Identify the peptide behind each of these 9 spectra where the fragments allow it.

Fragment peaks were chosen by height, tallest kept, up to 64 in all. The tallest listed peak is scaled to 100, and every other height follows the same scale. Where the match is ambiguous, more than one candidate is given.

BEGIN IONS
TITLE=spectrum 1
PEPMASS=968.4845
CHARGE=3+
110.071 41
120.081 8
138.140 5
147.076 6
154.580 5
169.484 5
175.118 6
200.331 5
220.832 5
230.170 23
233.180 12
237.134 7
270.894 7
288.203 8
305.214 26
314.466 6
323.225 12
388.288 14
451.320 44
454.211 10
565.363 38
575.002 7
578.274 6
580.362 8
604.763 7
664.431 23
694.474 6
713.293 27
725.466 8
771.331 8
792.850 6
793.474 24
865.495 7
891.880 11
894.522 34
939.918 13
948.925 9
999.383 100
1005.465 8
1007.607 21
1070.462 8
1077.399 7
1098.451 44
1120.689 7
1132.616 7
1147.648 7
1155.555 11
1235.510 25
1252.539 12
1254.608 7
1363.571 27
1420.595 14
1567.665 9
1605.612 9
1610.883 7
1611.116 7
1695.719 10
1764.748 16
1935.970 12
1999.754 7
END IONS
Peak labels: 451.320 [y1]; 565.363 [y2]; 664.431 [y3]; 793.474 [y4]; 894.522 [y5]; 1007.607 [y6]; 1120.689 [y7]; 771.331 [b5]; 948.925 [b16++]; 1005.465 [b17++]; 939.918 [b16-H2O++]; 110.071 [H immonium]; 120.081 [F immonium]; 305.214 [tag ion]
Suggested sequence: [+304.2071]-C[+47.9847]SGNGGGDVHQGFQSLLTEVNK[+304.2071]
How sure: 35%

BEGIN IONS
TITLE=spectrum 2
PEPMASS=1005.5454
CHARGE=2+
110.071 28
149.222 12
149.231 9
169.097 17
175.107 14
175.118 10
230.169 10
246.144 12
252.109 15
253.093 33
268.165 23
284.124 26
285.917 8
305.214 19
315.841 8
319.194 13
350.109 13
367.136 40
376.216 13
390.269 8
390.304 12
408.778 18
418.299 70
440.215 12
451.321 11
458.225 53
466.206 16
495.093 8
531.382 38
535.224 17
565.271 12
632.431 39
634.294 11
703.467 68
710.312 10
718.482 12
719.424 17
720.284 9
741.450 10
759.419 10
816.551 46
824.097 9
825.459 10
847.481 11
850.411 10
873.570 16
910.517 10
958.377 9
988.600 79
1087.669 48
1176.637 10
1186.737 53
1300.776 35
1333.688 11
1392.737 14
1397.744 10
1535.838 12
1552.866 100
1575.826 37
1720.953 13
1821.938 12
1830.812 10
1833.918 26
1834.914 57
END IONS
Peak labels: 458.225 [y5]; 710.312 [y7]; 418.299 [b1]; 531.382 [b2]; 632.431 [b3]; 703.467 [b4]; 816.551 [b5]; 873.570 [b6]; 988.600 [b7]; 1087.669 [b8]; 1186.737 [b9]; 1300.776 [b10]; 719.424 [b11++]; 1552.866 [b12]; 825.459 [b13++]; 1720.953 [b14]; 910.517 [b15++]; 440.215 [y5-H2O]; 1535.838 [b12-NH3]; 390.304 [a1]; 169.097 [int. PA]; 252.109 [int. NH]; 253.093 [int. HD]; 268.165 [int. PAV]; 284.124 [int. DPA]; 367.136 [int. NHD]; 466.206 [int. VNHD]; 110.071 [H immonium]; 305.214 [tag ion]
Suggested sequence: (tmtpro)-LITAIGDVVNHDPAVGD
How sure: 99%

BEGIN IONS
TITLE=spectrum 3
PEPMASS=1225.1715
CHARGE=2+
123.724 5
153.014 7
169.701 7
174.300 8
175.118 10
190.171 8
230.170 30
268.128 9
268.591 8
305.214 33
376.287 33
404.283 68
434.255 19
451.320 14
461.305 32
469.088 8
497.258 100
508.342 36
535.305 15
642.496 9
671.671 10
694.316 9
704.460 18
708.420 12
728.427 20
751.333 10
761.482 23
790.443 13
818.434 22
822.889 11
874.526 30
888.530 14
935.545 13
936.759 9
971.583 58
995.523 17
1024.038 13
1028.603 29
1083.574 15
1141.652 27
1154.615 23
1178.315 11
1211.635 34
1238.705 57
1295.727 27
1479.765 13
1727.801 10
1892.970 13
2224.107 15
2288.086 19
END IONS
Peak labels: 451.320 [y1]; 508.342 [y2]; 704.460 [y4]; 761.482 [y5]; 874.526 [y6]; 971.583 [y7]; 1028.603 [y8]; 1141.652 [y9]; 1238.705 [y10]; 1295.727 [y11]; 404.283 [b1]; 461.305 [b2]; 728.427 [b5]; 1083.574 [b9]; 1154.615 [b10]; 1211.635 [b11]; 376.287 [a1]; 268.128 [int. GPP(ox)]; 305.214 [tag ion]
Suggested sequence: (tmtpro)-VGPP(ox)GPSGNAGPP(ox)GPP(ox)GPVGK(tmtpro)
How sure: 70%

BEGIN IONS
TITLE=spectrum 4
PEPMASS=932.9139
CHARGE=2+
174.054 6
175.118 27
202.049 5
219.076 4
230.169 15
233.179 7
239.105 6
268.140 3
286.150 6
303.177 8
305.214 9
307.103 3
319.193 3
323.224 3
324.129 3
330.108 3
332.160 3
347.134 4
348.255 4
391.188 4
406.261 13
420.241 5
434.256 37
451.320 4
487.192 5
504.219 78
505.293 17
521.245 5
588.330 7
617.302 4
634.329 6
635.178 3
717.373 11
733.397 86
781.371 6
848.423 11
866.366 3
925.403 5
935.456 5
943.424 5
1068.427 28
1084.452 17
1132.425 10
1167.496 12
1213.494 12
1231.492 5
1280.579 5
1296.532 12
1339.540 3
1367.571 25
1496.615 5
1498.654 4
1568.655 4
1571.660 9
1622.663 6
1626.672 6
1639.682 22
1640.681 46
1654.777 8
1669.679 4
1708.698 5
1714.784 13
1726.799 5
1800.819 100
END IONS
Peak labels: 175.118 [y1]; 303.177 [y2]; 521.245 [y3]; 634.329 [y4]; 733.397 [y5]; 848.423 [y6]; 935.456 [y7]; 1084.452 [y8]; 1213.494 [y9]; 434.256 [b1]; 505.293 [b2]; 781.371 [b4]; 1132.425 [b7]; 1231.492 [b8]; 286.150 [y2-NH3]; 504.219 [y3-NH3]; 617.302 [y4-NH3]; 1296.532 [y10-CH4SO]; 1367.571 [y11-CH4SO]; 588.330 [b3-CH4SO]; 717.373 [b4-CH4SO]; 866.366 [b5-CH4SO]; 1068.427 [b7-CH4SO]; 1167.496 [b8-CH4SO]; 1280.579 [b9-CH4SO]; 1498.654 [b10-CH4SO]; 406.261 [a1]; 332.160 [int. IW[+31.9898]]; 347.134 [int. W[+31.9898]Q]; 305.214 [tag ion]
Suggested sequence: [+304.2071]-EAM[+15.9949]EC[+45.9877]SDVIW[+31.9898]QR
How sure: 40%

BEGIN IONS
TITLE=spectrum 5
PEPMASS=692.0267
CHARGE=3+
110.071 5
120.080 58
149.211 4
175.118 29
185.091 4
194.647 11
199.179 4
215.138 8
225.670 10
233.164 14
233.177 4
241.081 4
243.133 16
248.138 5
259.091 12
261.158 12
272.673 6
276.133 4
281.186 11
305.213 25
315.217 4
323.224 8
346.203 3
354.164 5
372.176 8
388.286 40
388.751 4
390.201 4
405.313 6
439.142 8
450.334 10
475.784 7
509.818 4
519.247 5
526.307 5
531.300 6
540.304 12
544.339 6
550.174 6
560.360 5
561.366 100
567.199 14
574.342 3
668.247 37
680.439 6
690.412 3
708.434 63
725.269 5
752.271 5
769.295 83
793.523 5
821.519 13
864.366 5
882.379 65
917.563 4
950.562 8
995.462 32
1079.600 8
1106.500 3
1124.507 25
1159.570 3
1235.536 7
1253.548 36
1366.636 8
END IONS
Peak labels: 175.118 [y1]; 439.142 [y3]; 567.199 [y4]; 668.247 [y5]; 769.295 [y6]; 882.379 [y7]; 995.462 [y8]; 1124.507 [y9]; 1253.548 [y10]; 1366.636 [y11]; 561.366 [b2]; 281.186 [b2++]; 708.434 [b3]; 821.519 [b4]; 950.562 [b5]; 475.784 [b5++]; 1079.600 [b6]; 540.304 [b6++]; 550.174 [y4-NH3]; 752.271 [y6-NH3]; 864.366 [y7-H2O]; 1106.500 [y9-H2O]; 1235.536 [y10-H2O]; 544.339 [b2-NH3]; 272.673 [b2-NH3++]; 346.203 [b3-NH3++]; 531.300 [b6-H2O++]; 405.313 [a1]; 680.439 [a3]; 793.523 [a4]; 215.138 [int. LT]; 233.164 [int. FL-CO]; 241.081 [int. EE-H2O]; 243.133 [int. LE]; 248.138 [int. QF-CO]; 259.091 [int. EE]; 261.158 [int. FL]; 276.133 [int. QF]; 354.164 [int. LEE-H2O]; 372.176 [int. LEE]; 390.201 [int. FLE]; 519.247 [int. FLEE]; 120.080 [F immonium]; 305.213 [tag ion]
Suggested sequence: K[+304.2071]QFLEELLTTQC[+45.9877]DR
How sure: 90%

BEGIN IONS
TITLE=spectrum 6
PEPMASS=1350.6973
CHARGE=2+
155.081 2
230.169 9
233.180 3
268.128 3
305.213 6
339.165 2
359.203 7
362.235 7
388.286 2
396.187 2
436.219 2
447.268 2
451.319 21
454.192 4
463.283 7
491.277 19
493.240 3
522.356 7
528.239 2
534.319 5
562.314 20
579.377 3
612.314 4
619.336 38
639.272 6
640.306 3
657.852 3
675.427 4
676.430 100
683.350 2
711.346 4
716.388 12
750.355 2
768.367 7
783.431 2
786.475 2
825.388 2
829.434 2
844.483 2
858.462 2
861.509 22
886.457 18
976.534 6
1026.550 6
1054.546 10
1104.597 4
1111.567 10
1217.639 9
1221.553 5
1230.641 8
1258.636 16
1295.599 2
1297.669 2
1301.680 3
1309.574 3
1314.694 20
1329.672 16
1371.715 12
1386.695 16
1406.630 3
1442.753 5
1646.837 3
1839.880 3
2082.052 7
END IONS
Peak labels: 451.319 [y1]; 522.356 [y2]; 579.377 [y3]; 676.430 [y4]; 861.509 [y6]; 976.534 [y7]; 1104.597 [y9]; 1217.639 [y10]; 1314.694 [y11]; 1371.715 [y12]; 1442.753 [y13]; 1646.837 [y15]; 2082.052 [y20]; 362.235 [b1]; 491.277 [b2]; 562.314 [b3]; 619.336 [b4]; 716.388 [b5]; 829.434 [b6]; 886.457 [b7]; 1054.546 [b9]; 1111.567 [b10]; 1258.636 [b11]; 1329.672 [b12]; 1386.695 [b13]; 1839.880 [b18]; 844.483 [y6-NH3]; 1297.669 [y11-NH3]; 463.283 [a2]; 534.319 [a3]; 858.462 [a7]; 1026.550 [a9]; 1230.641 [a11]; 1301.680 [a12]; 155.081 [int. GP]; 268.128 [int. GPP(ox)]; 339.165 [int. AGPP(ox)]; 396.187 [int. P(ox)GPAG]; 436.219 [int. PP(ox)GPA]; 454.192 [int. PP(ox)GAD]; 493.240 [int. PP(ox)GPAG]; 305.213 [tag ion]
Suggested sequence: (tmtpro)-GEAGPP(ox)GPAGFAGPP(ox)GADGQPGAK(tmtpro)
How sure: 90%

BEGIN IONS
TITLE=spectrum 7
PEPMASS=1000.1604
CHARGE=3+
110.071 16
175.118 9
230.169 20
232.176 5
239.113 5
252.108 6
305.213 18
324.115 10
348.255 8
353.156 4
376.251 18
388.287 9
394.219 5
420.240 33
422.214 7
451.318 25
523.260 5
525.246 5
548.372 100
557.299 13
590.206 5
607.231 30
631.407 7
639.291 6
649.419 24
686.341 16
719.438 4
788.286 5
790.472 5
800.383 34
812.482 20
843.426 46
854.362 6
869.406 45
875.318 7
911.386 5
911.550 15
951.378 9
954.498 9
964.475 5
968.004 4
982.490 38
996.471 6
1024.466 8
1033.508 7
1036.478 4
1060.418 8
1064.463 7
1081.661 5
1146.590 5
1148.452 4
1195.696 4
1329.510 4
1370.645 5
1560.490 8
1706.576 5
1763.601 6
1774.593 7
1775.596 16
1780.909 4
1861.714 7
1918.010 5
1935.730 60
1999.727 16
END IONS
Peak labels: 451.318 [y1]; 548.372 [y2]; 649.419 [y3]; 812.482 [y4]; 911.550 [y5]; 1081.661 [y7]; 1195.696 [y8]; 968.004 [y15++]; 420.240 [b1]; 557.299 [b2]; 686.341 [b3]; 800.383 [b4]; 631.407 [y3-H2O]; 353.156 [int. THN]; 422.214 [int. HNGI]; 110.071 [H immonium]; 305.213 [tag ion]
Suggested sequence: [+304.2071]-DHENC[+45.9877]ISGEDITHNGIVYTPK[+304.2071] selected as M+2
How sure: 55%
Alternative assignments: [+304.2071]-DHENC[+45.9877]ISGEDITHN[+0.9840]GIVYTPK[+304.2071] selected as M+1 (confidence 25%); [+304.2071]-DHEN[+0.9840]C[+45.9877]ISGEDITHNGIVYTPK[+304.2071] selected as M+1 (confidence 10%)
Deamidation and a 13C precursor both add about 1 Da.

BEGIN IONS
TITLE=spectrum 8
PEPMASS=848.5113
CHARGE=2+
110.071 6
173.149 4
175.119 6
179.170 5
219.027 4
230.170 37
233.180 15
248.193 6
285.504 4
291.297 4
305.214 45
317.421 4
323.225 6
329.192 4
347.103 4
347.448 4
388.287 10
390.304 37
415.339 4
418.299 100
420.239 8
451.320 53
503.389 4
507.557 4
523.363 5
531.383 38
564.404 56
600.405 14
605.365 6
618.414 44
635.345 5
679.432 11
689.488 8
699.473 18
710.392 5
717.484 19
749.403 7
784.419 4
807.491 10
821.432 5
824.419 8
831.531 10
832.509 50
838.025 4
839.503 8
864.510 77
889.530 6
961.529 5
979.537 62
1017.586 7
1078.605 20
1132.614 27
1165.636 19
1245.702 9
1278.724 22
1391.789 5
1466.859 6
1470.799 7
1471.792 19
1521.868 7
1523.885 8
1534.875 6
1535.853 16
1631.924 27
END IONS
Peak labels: 451.320 [y1]; 564.404 [y2]; 679.432 [y3]; 807.491 [y4]; 864.510 [y5]; 979.537 [y6]; 1078.605 [y7]; 1165.636 [y8]; 1278.724 [y9]; 418.299 [b1]; 531.383 [b2]; 618.414 [b3]; 717.484 [b4]; 832.509 [b5]; 889.530 [b6]; 1017.586 [b7]; 1132.614 [b8]; 1245.702 [b9]; 961.529 [y6-H2O]; 600.405 [b3-H2O]; 699.473 [b4-H2O]; 390.304 [a1]; 503.389 [a2]; 689.488 [a4]; 839.503 [precursor-H2O++]; 305.214 [tag ion]
Suggested sequence: (tmtpro)-ILSVN(deam)GQDLK(tmtpro)
How sure: 99%

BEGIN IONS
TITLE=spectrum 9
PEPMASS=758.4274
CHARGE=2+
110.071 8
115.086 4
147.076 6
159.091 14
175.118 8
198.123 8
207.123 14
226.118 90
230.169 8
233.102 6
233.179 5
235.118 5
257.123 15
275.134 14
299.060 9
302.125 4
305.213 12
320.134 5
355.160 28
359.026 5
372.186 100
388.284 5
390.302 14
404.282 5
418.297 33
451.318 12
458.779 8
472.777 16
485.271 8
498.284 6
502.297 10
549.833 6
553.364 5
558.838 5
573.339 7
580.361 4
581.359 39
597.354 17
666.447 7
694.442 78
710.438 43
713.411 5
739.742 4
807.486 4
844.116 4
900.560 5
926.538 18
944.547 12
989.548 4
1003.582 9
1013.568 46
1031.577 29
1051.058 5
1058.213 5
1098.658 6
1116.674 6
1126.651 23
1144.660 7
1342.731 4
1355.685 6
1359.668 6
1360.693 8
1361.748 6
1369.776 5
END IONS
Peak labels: 147.076 [y1]; 275.134 [y2]; 372.186 [y3]; 485.271 [y4]; 418.297 [b1]; 581.359 [b2]; 694.442 [b3]; 807.486 [b4]; 944.547 [b5]; 472.777 [b5++]; 1031.577 [b6]; 1144.660 [b7]; 1369.776 [b9]; 257.123 [y2-H2O]; 355.160 [y3-NH3]; 926.538 [b5-H2O]; 1013.568 [b6-H2O]; 1126.651 [b7-H2O]; 390.302 [a1]; 553.364 [a2]; 666.447 [a3]; 1003.582 [a6]; 1116.674 [a7]; 198.123 [int. PQ-CO]; 226.118 [int. PQ]; 110.071 [H immonium]; 305.213 [tag ion]
Suggested sequence: (tmtpro)-IYLP(ox)HSLPQQ
How sure: 60%
Alternative assignments: (tmtpro)-IYLPH(ox)SLPQQ (confidence 10%)
Positional isomers that this scan does not fully resolve.

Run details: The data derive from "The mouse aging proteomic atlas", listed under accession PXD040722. Taxon: Mus musculus. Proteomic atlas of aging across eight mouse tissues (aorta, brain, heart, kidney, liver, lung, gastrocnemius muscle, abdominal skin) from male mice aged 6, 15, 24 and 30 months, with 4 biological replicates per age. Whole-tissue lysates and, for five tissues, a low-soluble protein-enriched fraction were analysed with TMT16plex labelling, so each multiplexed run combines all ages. Cleaved with trypsin. Analysis was carried out on Orbitrap Fusion Lumos.